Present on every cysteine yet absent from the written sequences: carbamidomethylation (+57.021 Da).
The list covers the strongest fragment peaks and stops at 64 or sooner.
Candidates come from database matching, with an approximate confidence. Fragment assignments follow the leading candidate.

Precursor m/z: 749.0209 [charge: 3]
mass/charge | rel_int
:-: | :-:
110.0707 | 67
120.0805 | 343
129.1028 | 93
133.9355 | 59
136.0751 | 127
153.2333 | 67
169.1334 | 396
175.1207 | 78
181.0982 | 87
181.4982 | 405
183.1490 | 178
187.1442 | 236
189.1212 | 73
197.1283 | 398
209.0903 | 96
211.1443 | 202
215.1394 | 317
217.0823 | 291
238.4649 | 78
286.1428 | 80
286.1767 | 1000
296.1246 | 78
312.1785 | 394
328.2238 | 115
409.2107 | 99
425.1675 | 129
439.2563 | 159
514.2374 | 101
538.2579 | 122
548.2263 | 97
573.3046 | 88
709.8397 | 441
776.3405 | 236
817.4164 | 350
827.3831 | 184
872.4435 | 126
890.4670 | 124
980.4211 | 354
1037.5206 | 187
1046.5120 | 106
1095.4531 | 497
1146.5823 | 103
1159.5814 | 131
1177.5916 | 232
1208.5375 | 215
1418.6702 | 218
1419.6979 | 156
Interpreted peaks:
- y1+, 175.1207
- y2+, 312.1785
- y4+, 514.2374
- y6+, 776.3405
- y8+, 980.4211
- y9+, 1095.4531
- y9++, 548.2263
- y10+, 1208.5375
- y12+, 1418.6702
- y12++, 709.8397
- b8+, 827.3831
- b10+, 1037.5206
- b2-H2O+, 209.0903
- b3-H2O+, 296.1246
- b4-H2O+, 425.1675
- b5-H2O+, 538.2579
- a3+, 286.1428
- int(VP-CO), 169.1334
- int(PL-CO), 183.1490
- int(VP), 197.1283
- int(PL), 211.1443
- int(SE), 217.0823
- int(PLID), 439.2563
- Imm-H, 110.0707
- Imm-F, 120.0805
ID: EPSEIDGVPLIDGFFDSDHR
Certainty: 0.90
Not ruled out: none in contention
Precursor error: +3.3 ppm
Bonds covered: 8 of 19
Protein match: Bacterial alpha-2-macroglobulin MG10 domain-containing protein (TGME49_288000, S8EWM8)
Position in protein: 2663-2682
Organism: Toxoplasma gondii
Observed mass: 2244.041 Da
Residues the ladder does not order: E1-V8, P9-L10, G13-F14, F15-D16, S17-D18

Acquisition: The sample was taken from Toxoplasma gondii ME49. Experimental condition: strain: ME49; extract: in-gel tryptic digest. Enzymatic digestion was performed using trypsin. The instrument in this experiment was Orbitrap Eclipse.